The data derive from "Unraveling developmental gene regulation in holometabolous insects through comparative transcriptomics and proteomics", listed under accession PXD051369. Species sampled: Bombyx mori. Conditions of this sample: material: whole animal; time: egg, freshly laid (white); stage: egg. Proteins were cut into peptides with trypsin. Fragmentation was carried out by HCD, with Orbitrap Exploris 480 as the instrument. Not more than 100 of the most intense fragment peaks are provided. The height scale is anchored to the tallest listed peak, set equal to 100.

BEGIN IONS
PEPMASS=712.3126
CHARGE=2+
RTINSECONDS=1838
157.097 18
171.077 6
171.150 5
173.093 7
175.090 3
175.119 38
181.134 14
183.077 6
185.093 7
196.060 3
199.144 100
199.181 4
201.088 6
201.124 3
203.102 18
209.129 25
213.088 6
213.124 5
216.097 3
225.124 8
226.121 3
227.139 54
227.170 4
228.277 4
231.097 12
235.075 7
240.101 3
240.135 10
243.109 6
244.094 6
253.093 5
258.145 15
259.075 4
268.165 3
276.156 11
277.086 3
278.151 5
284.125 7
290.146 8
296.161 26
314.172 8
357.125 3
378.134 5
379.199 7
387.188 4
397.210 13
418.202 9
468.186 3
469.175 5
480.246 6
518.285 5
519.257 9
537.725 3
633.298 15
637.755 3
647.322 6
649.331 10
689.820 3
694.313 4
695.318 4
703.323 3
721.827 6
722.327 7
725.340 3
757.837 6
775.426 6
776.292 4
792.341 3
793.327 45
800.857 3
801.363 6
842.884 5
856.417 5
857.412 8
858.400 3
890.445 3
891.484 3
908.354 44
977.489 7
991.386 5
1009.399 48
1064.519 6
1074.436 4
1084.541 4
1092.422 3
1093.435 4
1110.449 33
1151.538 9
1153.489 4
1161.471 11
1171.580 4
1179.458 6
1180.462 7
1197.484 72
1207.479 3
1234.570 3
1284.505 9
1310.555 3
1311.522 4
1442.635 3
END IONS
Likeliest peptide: (+26)-LSSTTDC(cam)NTQDR (confidence 80%)
Assignments: 199.144 = a2, 1197.484 = y10, 227.139 = b2, 1009.399 = y8, 793.327 = y6, 908.354 = y7, 175.119 = y1, 1110.449 = y9, 296.161 = b3-18, 209.129 = b2-18, 203.102 = int. TT, 633.298 = y5, 397.210 = b4-18, 418.202 = y3, 519.257 = y4, 1284.505 = y11, 314.172 = b3, 290.146 = y2, 185.093 = int. TT-18, 1180.462 = y10-17, 244.094 = int. QD, 991.386 = y8-18, 216.097 = int. NT